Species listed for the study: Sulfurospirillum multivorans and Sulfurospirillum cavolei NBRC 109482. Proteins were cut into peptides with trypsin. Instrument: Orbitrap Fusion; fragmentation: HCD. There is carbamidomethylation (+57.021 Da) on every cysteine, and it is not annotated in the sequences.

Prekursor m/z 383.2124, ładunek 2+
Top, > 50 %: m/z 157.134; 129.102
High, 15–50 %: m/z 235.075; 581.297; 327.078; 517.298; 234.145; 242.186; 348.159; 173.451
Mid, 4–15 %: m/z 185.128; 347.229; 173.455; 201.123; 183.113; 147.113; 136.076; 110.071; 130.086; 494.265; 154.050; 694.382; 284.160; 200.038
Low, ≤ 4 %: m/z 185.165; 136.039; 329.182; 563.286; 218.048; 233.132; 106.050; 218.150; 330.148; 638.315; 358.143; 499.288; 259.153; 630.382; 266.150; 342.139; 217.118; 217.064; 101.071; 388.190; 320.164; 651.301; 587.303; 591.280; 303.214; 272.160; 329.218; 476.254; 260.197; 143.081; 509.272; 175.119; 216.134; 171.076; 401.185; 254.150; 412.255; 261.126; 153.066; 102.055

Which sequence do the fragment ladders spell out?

Taking the precursor at m/z 383.2124 with its charge of 2+, we get a neutral mass of 764.410 Da.

y ions, from the C-terminus, starting at water plus a proton (19.018):
y1 106.050: +87.032 = S
y2 234.145: +128.095 = K
y3 347.229: +113.084 = L/I
y4 494.265: +147.036 = M(+15.99)
y5 581.297: +87.032 = S
y6 694.382: +113.085 = L/I
Step from the last y ion to MH+: 71.04 = A

From the N-terminus, the b series, with one proton (1.007) as its origin:
b2 185.128: +184.121 = possibly A + L/I
b3 272.160: +87.032 = S

The matched peptide reads ALSM[+15.9949]IKS and has a calculated mass of 764.410 Da. The steps do not tell L from I, so the letters chosen there are not shown by the ladders.

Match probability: 0.99
Annotation: y1 106.050; y2 234.145; y3 347.229; y4 494.265; y5 581.297; y6 694.382; b2 185.128; b3 272.160; y2-H2O 216.134; y2-NH3 217.118; y3-H2O 329.218; y4-H2O 476.254; y5-CH4SO 517.298; y5-H2O 563.286; y6-CH4SO 630.382; b3-H2O 254.150; b4-H2O 401.185; a2 157.134; int(LSM[+15.9949]-H2O) 330.148; int(LSM[+15.9949]) 348.159